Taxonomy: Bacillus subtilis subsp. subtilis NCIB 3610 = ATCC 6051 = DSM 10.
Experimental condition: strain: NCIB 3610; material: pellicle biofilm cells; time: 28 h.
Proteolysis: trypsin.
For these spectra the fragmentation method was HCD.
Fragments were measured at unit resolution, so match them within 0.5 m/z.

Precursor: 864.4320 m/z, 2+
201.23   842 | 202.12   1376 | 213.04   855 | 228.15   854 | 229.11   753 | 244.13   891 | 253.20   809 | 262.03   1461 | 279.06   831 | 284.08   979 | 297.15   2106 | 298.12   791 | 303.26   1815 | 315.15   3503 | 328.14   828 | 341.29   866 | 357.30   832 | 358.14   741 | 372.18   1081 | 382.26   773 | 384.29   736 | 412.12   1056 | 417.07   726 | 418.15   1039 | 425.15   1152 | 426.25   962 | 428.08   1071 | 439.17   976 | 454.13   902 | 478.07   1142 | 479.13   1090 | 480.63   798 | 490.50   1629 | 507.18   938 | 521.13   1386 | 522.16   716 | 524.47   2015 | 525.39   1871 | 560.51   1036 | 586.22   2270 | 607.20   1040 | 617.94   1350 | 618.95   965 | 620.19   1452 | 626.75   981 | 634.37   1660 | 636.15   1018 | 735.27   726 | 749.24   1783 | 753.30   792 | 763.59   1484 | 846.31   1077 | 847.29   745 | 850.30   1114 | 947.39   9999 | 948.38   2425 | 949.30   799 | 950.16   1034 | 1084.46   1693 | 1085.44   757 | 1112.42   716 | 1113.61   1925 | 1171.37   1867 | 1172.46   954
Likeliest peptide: NSIIESHPMVLNSMR - almost certain, 99%
Mods: none
Formula: C72H122N22O23S2
Precursor mass error: -0.0 ppm
Bonds covered: 9 of 14
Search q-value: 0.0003
Measured neutral mass: 1726.849 Da
Order taken from the database: N1-S2, M9-V10, N12-R15
Identified fragments: 507.18 y4, 620.19 y5, 850.30 y7, 947.39 y8, 1084.46 y9, 1171.37 y10, 586.22 y10^2, 202.12 b2, 315.15 b3, 428.08 b4, 297.15 b3-H2O, 753.30 a7, 948.38 y8 iso1, 1085.44 y9 iso1, 1172.46 y10 iso1